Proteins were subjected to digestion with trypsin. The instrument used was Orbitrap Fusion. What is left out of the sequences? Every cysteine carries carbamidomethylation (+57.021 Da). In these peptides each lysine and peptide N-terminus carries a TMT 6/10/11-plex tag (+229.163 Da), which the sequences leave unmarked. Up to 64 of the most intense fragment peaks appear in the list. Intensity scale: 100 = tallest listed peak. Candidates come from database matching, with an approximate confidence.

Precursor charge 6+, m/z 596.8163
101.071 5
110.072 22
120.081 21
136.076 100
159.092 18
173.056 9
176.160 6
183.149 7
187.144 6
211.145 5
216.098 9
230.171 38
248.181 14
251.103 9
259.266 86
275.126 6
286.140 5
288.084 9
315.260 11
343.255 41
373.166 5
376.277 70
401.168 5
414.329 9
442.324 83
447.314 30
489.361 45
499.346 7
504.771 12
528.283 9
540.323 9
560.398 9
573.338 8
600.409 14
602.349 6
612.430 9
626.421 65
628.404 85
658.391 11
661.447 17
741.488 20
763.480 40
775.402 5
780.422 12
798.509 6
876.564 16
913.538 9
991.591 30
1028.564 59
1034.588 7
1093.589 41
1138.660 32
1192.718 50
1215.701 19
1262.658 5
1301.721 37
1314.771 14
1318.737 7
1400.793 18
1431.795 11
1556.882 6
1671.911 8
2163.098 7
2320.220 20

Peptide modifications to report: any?
Yes, this peptide has deamidation on N22.

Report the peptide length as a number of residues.
The peptide has 27 residues.

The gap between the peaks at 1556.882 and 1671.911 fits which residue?
Observed 115.029, residue mass 115.027, matched to aspartate (D).

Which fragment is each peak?
376.28 -> y1 +K | 489.36 -> y2 +I | 626.42 -> y3 +H | 763.48 -> y4 +H | 876.56 -> y5 +I | 991.59 -> y6 +N(deam) | 1138.66 -> y7 +F | 1301.72 -> y8 +Y | 1400.79 -> y9 +V | 1556.88 -> y11 +GV | 1671.91 -> y12 +D | 343.26 -> b1 +L | 442.32 -> b2 +V | 628.40 -> b3 +W | 741.49 -> b4 +L | 798.51 -> b5 +G | 913.54 -> b6 +D | 1028.56 -> b7 +D | 1262.66 -> b9 +YA | 315.26 -> a1 | 414.33 -> a2 | 600.41 -> a3 | 173.06 -> int GD | 216.10 -> int NT | 275.13 -> int HH | 286.14 -> int LGD | 288.08 -> int GDD | 401.17 -> int LGDD | 110.07 -> immonium H | 120.08 -> immonium F | 136.08 -> immonium Y | 159.09 -> immonium W | 230.17 -> tag ion

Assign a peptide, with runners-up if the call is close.
LVWLGDDYAALNTNEDGVVYFN(deam)IHHIK
Estimated probability: 0.99
Next best: none

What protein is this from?
Spore coat protein B (cotB, P07789), residues 117 to 143.